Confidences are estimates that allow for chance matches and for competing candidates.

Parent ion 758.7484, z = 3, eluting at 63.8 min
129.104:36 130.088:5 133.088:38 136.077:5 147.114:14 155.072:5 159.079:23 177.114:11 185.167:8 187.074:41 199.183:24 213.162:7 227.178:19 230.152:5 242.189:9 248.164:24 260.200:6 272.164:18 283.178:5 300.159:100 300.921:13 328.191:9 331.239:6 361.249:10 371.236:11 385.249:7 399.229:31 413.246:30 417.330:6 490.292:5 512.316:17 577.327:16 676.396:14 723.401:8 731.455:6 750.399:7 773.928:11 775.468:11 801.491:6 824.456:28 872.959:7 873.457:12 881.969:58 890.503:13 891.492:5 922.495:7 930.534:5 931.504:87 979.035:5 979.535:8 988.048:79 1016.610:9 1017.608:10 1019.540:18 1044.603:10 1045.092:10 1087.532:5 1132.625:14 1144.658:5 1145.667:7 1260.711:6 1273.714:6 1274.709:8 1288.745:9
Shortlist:
1) DAILVDTTGQKIEDVVSEITK: 0.99
PTMs: none
Molecular formula: C98H168N24O37
Error: +10.2 ppm
Backbone bonds with an ion: 18 of 20
Residues the ladder does not order: D1-A2, G9-Q10
Fragment ions: y1+ at 147.114; y2+ at 248.164; y3+ at 361.249; y4+ at 490.292; y5+ at 577.327; y6+ at 676.396; y7+ at 775.468; y8+ at 890.503; y9+ at 1019.540; y10+ at 1132.625; y11+ at 1260.711; y13++ at 723.401; y14++ at 773.928; y15++ at 824.456; y16++ at 881.969; y17++ at 931.504; y18++ at 988.048; b2+ at 187.074; b3+ at 300.159; b4+ at 413.246; b5+ at 512.316; b14++ at 750.399; y1-H2O+ at 129.104; y1-NH3+ at 130.088; y2-H2O+ at 230.152; y16-H2O++ at 872.959; y17-H2O++ at 922.495; y18-H2O++ at 979.035; y18-NH3++ at 979.535; a2+ at 159.079; a3+ at 272.164; a4+ at 385.249; int. LV-CO at 185.167; int. IL-CO at 199.183; int. LV at 213.162; int. IL at 227.178; int. KI at 242.189; int. LVD at 328.191; int. KIE at 371.236; y16-H2O++ isotope at 873.457

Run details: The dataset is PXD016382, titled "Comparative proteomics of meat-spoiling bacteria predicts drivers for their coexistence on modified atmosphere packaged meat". Recorded for this sample: material: bacterial cells; medium: meat simulation medium; time: exponential growth phase. Enzymatic digestion was performed using trypsin. Mass spectrometer Q Exactive HF-X, fragmentation HCD.